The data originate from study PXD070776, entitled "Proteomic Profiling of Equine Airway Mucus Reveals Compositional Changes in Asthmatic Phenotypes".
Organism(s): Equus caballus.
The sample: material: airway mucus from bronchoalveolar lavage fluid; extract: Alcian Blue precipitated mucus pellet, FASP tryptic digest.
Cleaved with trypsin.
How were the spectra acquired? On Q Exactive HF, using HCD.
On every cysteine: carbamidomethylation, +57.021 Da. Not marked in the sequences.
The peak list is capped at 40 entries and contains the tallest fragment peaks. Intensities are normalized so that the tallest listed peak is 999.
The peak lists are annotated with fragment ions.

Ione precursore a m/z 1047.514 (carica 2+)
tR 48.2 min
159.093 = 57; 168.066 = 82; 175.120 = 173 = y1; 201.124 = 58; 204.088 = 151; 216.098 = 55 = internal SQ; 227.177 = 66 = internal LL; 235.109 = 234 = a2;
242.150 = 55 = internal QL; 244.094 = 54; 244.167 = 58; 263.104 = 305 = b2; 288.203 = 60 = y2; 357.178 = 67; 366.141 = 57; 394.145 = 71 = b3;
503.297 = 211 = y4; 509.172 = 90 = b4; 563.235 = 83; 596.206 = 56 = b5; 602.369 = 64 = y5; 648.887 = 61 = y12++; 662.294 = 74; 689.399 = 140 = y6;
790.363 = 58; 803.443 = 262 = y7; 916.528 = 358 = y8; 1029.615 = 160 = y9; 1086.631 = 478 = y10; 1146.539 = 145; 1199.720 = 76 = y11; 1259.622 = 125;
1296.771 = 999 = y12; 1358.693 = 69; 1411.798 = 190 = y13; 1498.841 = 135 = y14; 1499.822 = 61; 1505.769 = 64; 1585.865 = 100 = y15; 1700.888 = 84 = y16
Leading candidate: DFMDSSDPLGLLNSVSQLR
Est. probability: 0.99
Molecular formula: C89H144N24O32S
Theoretical neutral mass: 2093.0099 Da
Bond coverage: 16 of 18
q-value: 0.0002
Organism: Equus caballus
Measured neutral mass: 2093.013 Da